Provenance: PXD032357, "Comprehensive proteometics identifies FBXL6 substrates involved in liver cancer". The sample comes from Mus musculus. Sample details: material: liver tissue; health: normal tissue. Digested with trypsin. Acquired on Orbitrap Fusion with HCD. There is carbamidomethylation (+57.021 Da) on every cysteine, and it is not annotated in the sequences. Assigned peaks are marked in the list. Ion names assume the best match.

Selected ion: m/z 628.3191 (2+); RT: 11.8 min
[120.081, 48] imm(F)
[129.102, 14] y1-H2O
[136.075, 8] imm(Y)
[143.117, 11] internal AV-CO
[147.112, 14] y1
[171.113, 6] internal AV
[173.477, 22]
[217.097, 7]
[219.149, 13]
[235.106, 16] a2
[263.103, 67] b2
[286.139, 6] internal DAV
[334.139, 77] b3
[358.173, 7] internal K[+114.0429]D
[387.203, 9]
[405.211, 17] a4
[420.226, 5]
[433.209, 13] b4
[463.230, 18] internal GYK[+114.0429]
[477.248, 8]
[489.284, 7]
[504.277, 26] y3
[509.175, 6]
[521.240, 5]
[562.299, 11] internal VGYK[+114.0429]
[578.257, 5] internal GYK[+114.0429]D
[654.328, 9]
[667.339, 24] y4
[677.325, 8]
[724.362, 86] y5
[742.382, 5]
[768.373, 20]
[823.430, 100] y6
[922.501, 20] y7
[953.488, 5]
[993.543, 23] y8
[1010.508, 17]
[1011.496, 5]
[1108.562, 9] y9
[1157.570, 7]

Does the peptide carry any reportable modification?
Yes. Modification entry: a diglycine remnant of ubiquitin on K8.

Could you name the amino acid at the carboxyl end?
K = lysine.

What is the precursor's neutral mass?
1254.624 Da. Working: subtract the proton mass 1.00728 from the m/z, then multiply by 2.

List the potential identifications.
FDAVVGYK[+114.0429]DK (98%)

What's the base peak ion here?
m/z 823.430 is identified as y6, representing the last 6 residues (VGYKDK), charge 1+.

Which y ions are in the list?
y1, y3, y4, y5, y6, y7, y8 and y9.

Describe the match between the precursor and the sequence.
The error is -0.6 ppm, given a calculated m/z of 628.3195.